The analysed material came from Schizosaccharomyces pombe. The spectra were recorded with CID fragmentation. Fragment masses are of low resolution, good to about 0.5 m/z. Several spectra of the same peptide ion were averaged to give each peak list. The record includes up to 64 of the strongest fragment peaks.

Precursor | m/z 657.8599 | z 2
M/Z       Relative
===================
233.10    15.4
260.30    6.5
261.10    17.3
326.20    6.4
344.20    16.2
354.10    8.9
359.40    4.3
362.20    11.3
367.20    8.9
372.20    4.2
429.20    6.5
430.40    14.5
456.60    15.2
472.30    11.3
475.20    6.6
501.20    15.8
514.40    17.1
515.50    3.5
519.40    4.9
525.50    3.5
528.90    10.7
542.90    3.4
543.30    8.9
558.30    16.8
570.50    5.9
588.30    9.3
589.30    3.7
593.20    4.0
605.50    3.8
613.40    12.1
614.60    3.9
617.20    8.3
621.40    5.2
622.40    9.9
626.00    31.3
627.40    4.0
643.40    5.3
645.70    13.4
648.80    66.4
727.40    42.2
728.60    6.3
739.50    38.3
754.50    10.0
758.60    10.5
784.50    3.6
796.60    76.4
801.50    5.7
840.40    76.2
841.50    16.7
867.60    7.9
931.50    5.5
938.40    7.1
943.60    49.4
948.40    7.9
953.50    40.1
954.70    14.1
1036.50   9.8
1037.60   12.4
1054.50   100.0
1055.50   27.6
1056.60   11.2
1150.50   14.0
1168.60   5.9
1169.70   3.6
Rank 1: M(ox)ITILNVFGYK
Match confidence: confident, 99%
Also possible: none
PTMs: oxidation on M1
Theoretical neutral mass: 1313.7053 Da
Protein match: Inclusion body clearance protein IML2 (SPBC83.16c, O94699)
Location: 190-200
Labelled peaks:
367.20: y(3)+
514.40: y(4)+
613.40: y(5)+
727.40: y(6)+
840.40: y(7)+
953.50: y(8)+
1054.50: y(9)+
261.10: b(2)+
362.20: b(3)+
475.20: b(4)+
588.30: b(5)+
801.50: b(7)+
948.40: b(8)+
1168.60: b(10)+
1036.50: y(9)-H2O+
1037.60: y(9)-NH3+
344.20: b(3)-H2O+
784.50: b(7)-NH3+
931.50: b(8)-NH3+
1150.50: b(10)-H2O+
233.10: a(2)+
648.80: p-H2O++
515.50: y(4)+ M+1
589.30: b(5)+ M+1
614.60: y(5)+ M+1
728.60: y(6)+ M+1
841.50: y(7)+ M+1
1055.50: y(9)+ M+1
1169.70: b(10)+ M+1